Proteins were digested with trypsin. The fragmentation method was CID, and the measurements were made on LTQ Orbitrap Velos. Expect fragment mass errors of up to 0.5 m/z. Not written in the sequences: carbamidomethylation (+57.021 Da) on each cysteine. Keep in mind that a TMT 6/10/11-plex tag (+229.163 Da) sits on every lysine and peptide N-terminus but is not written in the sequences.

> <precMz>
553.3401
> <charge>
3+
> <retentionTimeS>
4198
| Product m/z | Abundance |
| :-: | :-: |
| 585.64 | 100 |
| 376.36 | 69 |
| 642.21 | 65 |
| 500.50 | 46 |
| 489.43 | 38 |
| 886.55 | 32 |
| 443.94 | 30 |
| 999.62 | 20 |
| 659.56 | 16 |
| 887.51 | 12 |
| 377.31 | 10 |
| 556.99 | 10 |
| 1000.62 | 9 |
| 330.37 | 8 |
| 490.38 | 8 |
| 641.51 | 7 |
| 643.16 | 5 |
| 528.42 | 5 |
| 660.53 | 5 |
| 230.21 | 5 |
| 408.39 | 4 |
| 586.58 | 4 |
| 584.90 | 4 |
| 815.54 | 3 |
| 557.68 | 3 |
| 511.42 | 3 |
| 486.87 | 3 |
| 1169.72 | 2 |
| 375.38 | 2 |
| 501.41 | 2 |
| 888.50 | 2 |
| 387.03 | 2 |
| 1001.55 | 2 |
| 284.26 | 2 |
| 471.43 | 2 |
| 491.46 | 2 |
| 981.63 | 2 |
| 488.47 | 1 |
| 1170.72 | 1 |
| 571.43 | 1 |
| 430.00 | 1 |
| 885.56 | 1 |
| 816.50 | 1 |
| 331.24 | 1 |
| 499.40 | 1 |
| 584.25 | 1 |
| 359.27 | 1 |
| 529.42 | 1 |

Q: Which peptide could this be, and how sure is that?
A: NWLDGAIIGLK
How sure: high

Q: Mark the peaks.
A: y4++ at 330.37, y1 at 376.36, y1 13C at 377.31, y5++ at 387.03, b5++ at 408.39, b6++ at 443.94, y2 at 489.43, y2 13C at 490.38, b7++ at 500.50, y3-H2O at 528.42, y3-H2O 13C at 529.42, b8++ at 556.99, b9++ at 585.64, y4-H2O at 641.51, b10++ at 642.21, y4 at 659.56, y4 13C at 660.53, b5 at 815.54, b5 13C at 816.50, b6 at 886.55, b6 13C at 887.51, b7 at 999.62, b7 13C at 1000.62, b9 at 1169.72, b9 13C at 1170.72

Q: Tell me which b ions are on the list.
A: b5, b6, b7, b8, b9 and b10.